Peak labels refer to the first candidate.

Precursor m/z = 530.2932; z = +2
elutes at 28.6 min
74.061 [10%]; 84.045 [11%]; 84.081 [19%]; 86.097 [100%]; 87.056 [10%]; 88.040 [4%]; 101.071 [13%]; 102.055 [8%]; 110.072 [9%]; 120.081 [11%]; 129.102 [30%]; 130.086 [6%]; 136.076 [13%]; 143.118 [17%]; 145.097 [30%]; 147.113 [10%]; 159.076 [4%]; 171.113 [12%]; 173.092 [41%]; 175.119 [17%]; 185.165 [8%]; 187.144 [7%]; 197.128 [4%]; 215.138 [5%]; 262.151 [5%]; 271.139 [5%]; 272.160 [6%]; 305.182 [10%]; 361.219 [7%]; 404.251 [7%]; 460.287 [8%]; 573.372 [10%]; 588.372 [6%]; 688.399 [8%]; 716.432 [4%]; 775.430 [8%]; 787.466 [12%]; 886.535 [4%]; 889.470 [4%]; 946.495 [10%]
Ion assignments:
175.12 y1
262.15 y2
361.22 y3
460.29 y4
573.37 y5
688.40 y6
775.43 y7
889.47 y8
946.50 y9
171.11 b2
143.12 a2
86.10 imm L/I
87.06 imm N
88.04 imm D
Best candidate: LGNSDLVVSR
Probability: 99%
Close rivals: nothing close
Theoretical neutral mass: 1058.5720 Da | Error: -0.2 ppm | Share of listed intensity explained: 43% | Backbone bonds with an ion: 9 of 9 | From protein: NADP-dependent oxidoreductase domain-containing protein (PHATRDRAFT_42373, B7GDN9) | Location: 13-22 | Taxon: Phaeodactylum tricornutum

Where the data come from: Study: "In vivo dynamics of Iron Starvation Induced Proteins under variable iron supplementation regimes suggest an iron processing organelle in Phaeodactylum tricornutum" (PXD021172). Sample organism: Phaeodactylum tricornutum. Recorded for this sample: material: cells. Proteins were cut into peptides with trypsin. The instrument used was Q Exactive Plus.